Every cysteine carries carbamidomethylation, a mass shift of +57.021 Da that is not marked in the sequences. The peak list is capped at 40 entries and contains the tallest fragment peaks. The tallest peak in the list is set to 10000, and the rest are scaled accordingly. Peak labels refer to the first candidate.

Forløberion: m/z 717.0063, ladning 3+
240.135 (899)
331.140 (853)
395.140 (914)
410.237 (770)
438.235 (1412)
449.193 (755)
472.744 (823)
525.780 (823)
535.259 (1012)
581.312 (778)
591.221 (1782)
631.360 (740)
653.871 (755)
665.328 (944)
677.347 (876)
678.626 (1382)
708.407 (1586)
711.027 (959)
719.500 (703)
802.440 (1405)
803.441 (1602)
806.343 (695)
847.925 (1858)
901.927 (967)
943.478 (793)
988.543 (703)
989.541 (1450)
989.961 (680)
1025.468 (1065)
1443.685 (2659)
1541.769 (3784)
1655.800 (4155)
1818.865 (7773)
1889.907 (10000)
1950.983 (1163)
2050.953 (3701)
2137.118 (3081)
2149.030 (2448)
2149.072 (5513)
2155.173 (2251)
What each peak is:
b3 331.140
int CAY 395.140
y9++ 525.780
b5-NH3 591.221
y5 708.407
y17++ 1025.468
y13 1541.769
y14 1655.800
y15 1818.865
y16 1889.907
Proposed peptides: {"VCAYNVNYDAEAAKEIYR": "good"}
Formula: C94H141N25O31S | Monoisotopic mass: 2147.9946 Da | Intensity explained: 43% | Bonds covered: 7 of 17 | Taxon: Flavobacterium johnsoniae | Measured neutral mass: 2147.997 Da | Order not fixed by the main ion series: V6-D9, A10-A13, K14-R18

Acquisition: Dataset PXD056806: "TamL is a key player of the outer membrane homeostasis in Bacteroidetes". Sample species: Flavobacterium johnsoniae. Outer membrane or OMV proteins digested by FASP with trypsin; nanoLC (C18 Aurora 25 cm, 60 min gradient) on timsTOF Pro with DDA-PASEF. Experimental condition: medium: CYE medium. Protease: trypsin. Instrument = timsTOF Pro.